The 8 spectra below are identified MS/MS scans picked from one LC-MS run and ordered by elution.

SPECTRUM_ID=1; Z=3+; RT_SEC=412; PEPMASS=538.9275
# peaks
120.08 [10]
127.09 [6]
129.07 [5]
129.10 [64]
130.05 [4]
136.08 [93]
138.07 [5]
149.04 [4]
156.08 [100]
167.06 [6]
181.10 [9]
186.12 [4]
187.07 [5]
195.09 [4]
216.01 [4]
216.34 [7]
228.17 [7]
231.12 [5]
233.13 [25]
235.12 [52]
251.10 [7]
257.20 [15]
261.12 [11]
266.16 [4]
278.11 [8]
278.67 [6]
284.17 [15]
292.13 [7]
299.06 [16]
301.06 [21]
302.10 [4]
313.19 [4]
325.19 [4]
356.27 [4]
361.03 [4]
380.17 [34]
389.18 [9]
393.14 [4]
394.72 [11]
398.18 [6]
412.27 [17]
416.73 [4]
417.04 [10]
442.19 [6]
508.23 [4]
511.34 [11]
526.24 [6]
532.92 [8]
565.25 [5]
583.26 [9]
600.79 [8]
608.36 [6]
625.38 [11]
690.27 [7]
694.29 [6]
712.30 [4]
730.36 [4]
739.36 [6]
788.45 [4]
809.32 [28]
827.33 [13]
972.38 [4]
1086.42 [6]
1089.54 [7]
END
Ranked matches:
  HPYQGEDYNVKKH, 99%
Precursor error: +1.2 ppm | Species: Hermetia illucens
Labelled peaks: y1 (156.08) | y2 (284.17) | y3 (412.27) | y4 (511.34) | y5 (625.38) | y5^2 (313.19) | y6^2 (394.72) | y9 (1089.54) | y12^2 (739.36) | b2 (235.12) | b3 (398.18) | b4 (526.24) | b5 (583.26) | b6 (712.30) | b7 (827.33) | b12^2 (730.36) | y1-H2O (138.07) | y2-H2O (266.16) | y5-NH3 (608.36) | y10-NH3^2 (600.79) | b3-H2O (380.17) | b4-H2O (508.23) | b5-H2O (565.25) | b6-H2O (694.29) | b7-H2O (809.32) | b8-H2O (972.38) | b9-H2O (1086.42) | parent-H2O^3 (532.92) | internal-GE (187.07) | internal-VK (228.17) | internal-PY-CO (233.13) | internal-KK (257.20) | internal-PY (261.12) | internal-YN (278.11) | internal-YQ (292.13) | internal-GED (302.10) | internal-VKK (356.27) | internal-PYQ (389.18) | internal-DYN (393.14) | internal-PYQGED (690.27) | immonium Y (136.08)

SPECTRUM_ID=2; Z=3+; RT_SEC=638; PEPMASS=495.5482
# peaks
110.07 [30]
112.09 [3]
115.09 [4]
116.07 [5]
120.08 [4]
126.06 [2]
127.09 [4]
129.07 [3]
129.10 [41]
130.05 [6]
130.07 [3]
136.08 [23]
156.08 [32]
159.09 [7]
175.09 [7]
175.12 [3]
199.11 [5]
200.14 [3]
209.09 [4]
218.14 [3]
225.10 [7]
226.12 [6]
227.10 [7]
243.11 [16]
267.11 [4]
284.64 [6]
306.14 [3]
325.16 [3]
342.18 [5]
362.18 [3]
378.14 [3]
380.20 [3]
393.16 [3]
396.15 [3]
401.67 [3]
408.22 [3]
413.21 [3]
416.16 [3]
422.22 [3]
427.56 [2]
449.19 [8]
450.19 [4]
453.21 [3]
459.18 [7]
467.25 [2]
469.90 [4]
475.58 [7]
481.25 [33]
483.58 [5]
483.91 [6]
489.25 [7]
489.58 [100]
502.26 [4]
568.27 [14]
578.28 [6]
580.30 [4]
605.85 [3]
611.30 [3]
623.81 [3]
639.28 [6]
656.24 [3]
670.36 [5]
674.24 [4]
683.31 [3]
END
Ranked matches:
  DKEEHYDPEVSH, 99%
Precursor error: +0.8 ppm | Species: Hermetia illucens
Labelled peaks: y1 (156.08) | y2 (243.11) | y3 (342.18) | y5 (568.27) | y5^2 (284.64) | y6 (683.31) | b5 (639.28) | b6^2 (401.67) | b7^2 (459.18) | y2-H2O (225.10) | y4-H2O (453.21) | b2-H2O (226.12) | b2-NH3 (227.10) | b6-NH3^2 (393.16) | b7-H2O^2 (450.19) | internal-EEH-H2O (378.14) | internal-EEH (396.15) | internal-PEVS (413.21) | immonium H (110.07) | immonium Y (136.08)

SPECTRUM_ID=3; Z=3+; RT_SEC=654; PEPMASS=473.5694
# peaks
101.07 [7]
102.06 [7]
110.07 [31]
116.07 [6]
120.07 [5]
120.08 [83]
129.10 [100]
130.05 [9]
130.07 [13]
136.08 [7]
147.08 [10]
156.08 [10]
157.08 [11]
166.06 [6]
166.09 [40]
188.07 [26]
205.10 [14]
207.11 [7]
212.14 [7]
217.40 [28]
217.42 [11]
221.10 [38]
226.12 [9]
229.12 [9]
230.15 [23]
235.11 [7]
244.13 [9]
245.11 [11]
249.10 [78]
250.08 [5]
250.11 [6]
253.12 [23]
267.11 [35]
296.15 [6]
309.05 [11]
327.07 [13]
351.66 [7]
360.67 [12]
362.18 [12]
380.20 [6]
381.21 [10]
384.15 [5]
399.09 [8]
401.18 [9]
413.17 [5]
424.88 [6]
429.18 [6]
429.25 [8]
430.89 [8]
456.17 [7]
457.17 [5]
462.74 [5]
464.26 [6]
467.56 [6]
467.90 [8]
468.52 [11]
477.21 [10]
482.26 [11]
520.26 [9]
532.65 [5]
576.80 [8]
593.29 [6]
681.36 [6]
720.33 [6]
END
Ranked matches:
  EHIDKDAQTKSF, 99%
Precursor error: +1.8 ppm | Species: Hermetia illucens
Labelled peaks: y1 (166.09) | y2 (253.12) | y3 (381.21) | y4 (482.26) | y6 (681.36) | y8^2 (462.74) | y9^2 (520.26) | y10^2 (576.80) | b2 (267.11) | b3 (380.20) | y2-H2O (235.11) | y4-H2O (464.26) | y5-NH3 (593.29) | b2-H2O (249.10) | b3-H2O (362.18) | b4-H2O (477.21) | b6-H2O (720.33) | b6-H2O^2 (360.67) | a1 (102.06) | parent-H2O^3 (467.56) | internal-TK-H2O (212.14) | internal-ID (229.12) | internal-TK (230.15) | internal-DK (244.13) | internal-AQTK (429.25) | immonium Q (101.07) | immonium H (110.07) | immonium F (120.08) | parent-H2O^3+i (467.90)

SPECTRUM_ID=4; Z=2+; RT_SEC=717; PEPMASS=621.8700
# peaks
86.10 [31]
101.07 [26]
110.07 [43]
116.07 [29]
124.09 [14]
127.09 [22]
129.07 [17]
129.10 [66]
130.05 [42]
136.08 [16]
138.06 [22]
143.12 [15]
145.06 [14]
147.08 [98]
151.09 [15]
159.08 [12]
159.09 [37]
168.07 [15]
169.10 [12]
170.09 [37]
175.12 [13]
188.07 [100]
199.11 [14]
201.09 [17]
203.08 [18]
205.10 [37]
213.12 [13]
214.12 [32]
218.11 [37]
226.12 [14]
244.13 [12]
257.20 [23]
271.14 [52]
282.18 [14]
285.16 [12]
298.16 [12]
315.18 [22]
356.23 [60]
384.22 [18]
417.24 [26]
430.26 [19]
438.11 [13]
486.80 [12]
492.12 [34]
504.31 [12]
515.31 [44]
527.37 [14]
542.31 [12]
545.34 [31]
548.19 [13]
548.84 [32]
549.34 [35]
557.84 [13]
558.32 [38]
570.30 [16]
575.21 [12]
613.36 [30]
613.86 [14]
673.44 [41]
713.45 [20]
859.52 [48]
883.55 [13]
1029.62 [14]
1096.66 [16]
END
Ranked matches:
  GGVGLWKKKAAQ, 99%
Precursor error: +0.8 ppm | Species: Hermetia illucens
Labelled peaks: y1 (147.08) | y2 (218.11) | y4 (417.24) | y5 (545.34) | y6 (673.44) | y7 (859.52) | y7^2 (430.26) | y8^2 (486.80) | y9 (1029.62) | y9^2 (515.31) | b3 (214.12) | b4 (271.14) | b5 (384.22) | b6 (570.30) | b11 (1096.66) | b11^2 (548.84) | y1-H2O (129.07) | y1-NH3 (130.05) | y2-NH3 (201.09) | b10-H2O^2 (504.31) | a5 (356.23) | internal-KK (257.20) | internal-WK (315.18) | immonium L/I (86.10) | immonium Q (101.07) | immonium W (159.09) | b11^2+i (549.34)

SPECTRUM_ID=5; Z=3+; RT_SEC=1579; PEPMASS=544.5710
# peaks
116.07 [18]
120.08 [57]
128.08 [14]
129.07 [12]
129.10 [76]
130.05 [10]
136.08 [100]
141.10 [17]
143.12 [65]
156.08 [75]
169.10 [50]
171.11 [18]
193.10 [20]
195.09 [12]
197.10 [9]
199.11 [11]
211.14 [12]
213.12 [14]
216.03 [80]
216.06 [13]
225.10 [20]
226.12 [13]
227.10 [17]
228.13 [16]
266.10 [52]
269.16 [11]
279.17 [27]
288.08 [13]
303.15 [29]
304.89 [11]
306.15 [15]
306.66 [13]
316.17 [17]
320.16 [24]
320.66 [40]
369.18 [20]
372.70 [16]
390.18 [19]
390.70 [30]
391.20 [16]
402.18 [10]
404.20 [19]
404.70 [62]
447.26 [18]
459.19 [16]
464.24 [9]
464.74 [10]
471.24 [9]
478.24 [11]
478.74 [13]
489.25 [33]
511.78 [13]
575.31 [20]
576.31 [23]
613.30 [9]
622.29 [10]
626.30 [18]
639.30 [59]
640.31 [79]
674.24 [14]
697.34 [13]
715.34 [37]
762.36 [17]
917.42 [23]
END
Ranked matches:
  DKEEHYDPEVSHF, 90%
Precursor error: +0.7 ppm | Species: Hermetia illucens
Labelled peaks: y2 (303.15) | y3 (390.18) | y4 (489.25) | y6 (715.34) | b7^2 (459.19) | y4-H2O (471.24) | b2-H2O (226.12) | b2-NH3 (227.10) | immonium F (120.08) | immonium Y (136.08)

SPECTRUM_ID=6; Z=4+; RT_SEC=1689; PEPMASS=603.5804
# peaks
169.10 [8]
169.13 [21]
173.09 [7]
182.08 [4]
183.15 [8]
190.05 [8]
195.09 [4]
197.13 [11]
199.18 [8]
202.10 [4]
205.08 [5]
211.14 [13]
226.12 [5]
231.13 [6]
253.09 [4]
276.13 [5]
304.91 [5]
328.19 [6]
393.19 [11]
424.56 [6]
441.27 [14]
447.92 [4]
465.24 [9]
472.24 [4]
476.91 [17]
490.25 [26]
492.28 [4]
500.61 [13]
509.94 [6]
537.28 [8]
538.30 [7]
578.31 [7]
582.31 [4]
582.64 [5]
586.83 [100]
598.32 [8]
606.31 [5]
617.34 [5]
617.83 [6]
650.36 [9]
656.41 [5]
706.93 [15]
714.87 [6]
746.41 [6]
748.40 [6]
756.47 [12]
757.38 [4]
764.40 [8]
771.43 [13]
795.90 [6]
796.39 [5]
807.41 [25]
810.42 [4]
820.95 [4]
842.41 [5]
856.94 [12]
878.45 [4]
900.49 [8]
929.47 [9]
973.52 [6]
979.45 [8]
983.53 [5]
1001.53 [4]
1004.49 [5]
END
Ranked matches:
  ASHGAILPVHGGHHGVLPAIPTHH-[-0.9840], 90%
Precursor error: +1.7 ppm | Species: Hermetia illucens
Labelled peaks: y4 (490.25) | y7 (771.43) | b6 (537.28) | b7 (650.36) | b10 (983.53) | b10^2 (492.28) | b13^2 (617.83) | b15^2 (714.87) | b15^3 (476.91) | b16^2 (764.40) | b16^3 (509.94) | b17^2 (820.95) | y4-H2O (472.24)

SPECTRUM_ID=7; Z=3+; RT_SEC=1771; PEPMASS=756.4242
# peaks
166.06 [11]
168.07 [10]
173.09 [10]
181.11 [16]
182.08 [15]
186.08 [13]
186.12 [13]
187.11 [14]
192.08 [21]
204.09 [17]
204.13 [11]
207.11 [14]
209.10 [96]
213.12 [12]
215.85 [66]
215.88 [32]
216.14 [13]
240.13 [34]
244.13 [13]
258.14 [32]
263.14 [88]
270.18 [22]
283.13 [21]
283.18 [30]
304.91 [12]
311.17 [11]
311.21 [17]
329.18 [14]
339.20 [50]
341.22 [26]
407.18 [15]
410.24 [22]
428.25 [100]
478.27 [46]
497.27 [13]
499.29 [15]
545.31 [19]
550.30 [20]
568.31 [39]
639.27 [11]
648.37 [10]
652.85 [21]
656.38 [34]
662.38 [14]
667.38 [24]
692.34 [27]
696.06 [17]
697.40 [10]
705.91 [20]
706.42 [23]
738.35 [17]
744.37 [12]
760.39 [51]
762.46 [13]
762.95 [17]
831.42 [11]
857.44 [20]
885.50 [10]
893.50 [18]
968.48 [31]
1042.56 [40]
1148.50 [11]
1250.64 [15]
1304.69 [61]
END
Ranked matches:
  SKGKVRDKLNNAVLFDKATY, 90%
Precursor error: +3.3 ppm | Species: Hermetia illucens
Labelled peaks: y1 (182.08) | y2 (283.13) | y6 (744.37) | y7 (857.44) | b2 (216.14) | b12^2 (656.38) | b13^2 (705.91) | b14^2 (762.46) | b16^2 (893.50) | b13-NH3^2 (697.40) | b14^2+i (762.95)
Looks chimeric with: AHPYKEELPGKPF, charge 2, m/z 756.90; its peaks: b2 (209.10) | y2 (263.14) | y5 (545.31) | b8 (968.48) | b11 (1250.64) | y11 (1304.69)

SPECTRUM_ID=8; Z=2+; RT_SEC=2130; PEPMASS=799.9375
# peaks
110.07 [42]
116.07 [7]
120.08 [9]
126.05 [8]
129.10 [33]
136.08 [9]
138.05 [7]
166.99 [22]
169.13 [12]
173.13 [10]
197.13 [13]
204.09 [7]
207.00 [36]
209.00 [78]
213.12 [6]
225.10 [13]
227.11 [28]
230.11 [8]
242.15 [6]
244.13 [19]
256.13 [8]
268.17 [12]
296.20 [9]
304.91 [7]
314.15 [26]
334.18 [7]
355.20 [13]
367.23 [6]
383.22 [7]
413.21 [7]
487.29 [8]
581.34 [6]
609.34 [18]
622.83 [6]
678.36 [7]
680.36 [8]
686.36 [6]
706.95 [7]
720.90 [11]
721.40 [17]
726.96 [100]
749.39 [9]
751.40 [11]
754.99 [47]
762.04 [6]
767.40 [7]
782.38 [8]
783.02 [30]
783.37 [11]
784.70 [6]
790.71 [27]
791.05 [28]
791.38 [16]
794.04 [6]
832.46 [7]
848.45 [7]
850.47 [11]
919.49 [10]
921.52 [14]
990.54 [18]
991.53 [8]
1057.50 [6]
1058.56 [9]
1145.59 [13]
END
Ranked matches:
  SAPVVSHAVAAPVVSHA, 99%
Precursor error: +1.8 ppm
Labelled peaks: y2 (227.11) | y3 (314.15) | y4 (413.21) | y6 (609.34) | y7 (680.36) | y8 (751.40) | y9 (850.47) | y10 (921.52) | y11 (1058.56) | y12 (1145.59) | y13^2 (622.83) | y15^2 (720.90) | b3 (256.13) | b4 (355.20) | b7 (678.36) | b8 (749.39) | b9 (848.45) | b10 (919.49) | b11 (990.54) | y9-H2O (832.46) | internal-AVA (242.15) | internal-APV (268.17) | internal-PVV (296.20) | internal-APVV (367.23) | internal-PVVS (383.22) | immonium H (110.07) | y15^2+i (721.40)

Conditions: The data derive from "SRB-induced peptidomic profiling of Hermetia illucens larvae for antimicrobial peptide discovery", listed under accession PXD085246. This one is from Hermetia illucens. Sample details: material: whole larvae; time: fifth-instar larvae, 24 h after challenge; treatment: untreated control; extract: 8 M urea lysate, ultrafiltration filtrate (peptides). Enzyme: none (no digestion step). Instrument and fragmentation method: Q Exactive HF-X, HCD.